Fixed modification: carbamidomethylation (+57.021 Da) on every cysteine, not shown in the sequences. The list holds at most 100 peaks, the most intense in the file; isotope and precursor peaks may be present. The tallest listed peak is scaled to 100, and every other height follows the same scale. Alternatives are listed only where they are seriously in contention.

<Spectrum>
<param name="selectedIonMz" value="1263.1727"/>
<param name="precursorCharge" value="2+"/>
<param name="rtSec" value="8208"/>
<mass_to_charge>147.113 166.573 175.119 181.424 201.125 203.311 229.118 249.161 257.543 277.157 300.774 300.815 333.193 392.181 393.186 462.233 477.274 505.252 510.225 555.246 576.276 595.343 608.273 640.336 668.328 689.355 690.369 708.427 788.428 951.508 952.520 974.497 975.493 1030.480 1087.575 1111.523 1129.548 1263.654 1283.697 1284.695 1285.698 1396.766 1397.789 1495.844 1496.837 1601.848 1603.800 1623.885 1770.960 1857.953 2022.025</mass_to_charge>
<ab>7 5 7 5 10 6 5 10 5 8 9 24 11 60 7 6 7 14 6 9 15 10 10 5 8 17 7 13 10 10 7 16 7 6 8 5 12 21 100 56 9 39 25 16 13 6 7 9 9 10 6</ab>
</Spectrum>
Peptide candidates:
1. LYDLYSFQVIPVIGEVIAGDWK, probability 0.99
PTMs: none
Chemical formula: C122H181N25O33
Monoisotopic mass: 2524.3254 Da
Cleavages seen: 15 of 21
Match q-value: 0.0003
Neutral mass: 2524.331 Da
Residues the ladder does not order: L1-Y2, L4-Y5, P11-V12, G14-E15, A18-D20
Assignments: 147.113: y1; 201.125: internal-DL-CO; 229.118: internal-DL; 249.161: a2; 277.157: b2; 333.193: y2; 392.181: b3; 393.186: b3+i; 462.233: internal-SFQV; 555.246: internal-YDLY; 576.276: y5; 595.343: internal-PVIGEV; 640.336: a5; 668.328: b5; 689.355: y6; 690.369: y13-NH3^2; 788.428: y7; 974.497: y9; 975.493: y9+i; 1030.480: b8; 1087.575: y10; 1111.523: b9-H2O; 1129.548: b9; 1283.697: y12; 1284.695: y12+i; 1285.698: y12+2i; 1396.766: y13; 1495.844: y14; 1496.837: y14+i; 1623.885: y15; 1770.960: y16

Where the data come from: The biological source of the sample is Rattus norvegicus. The study asks how long-term dietary disulfiram changes the liver proteome in relation to its anti-obesity effects. Male Sprague-Dawley rats were fed standard diet alone or supplemented with a low or high dose of disulfiram for 12 weeks (8 per group). Livers were analysed by label-free proteomics. The sample: strain: Sprague-Dawley; material: liver; treatment: disulfiram; dose: 100 mg/kg body weight; medium: standard diet; time: 12 weeks. The protein sample was treated with trypsin for digestion. MS2 spectra: HCD, acquired on Q Exactive.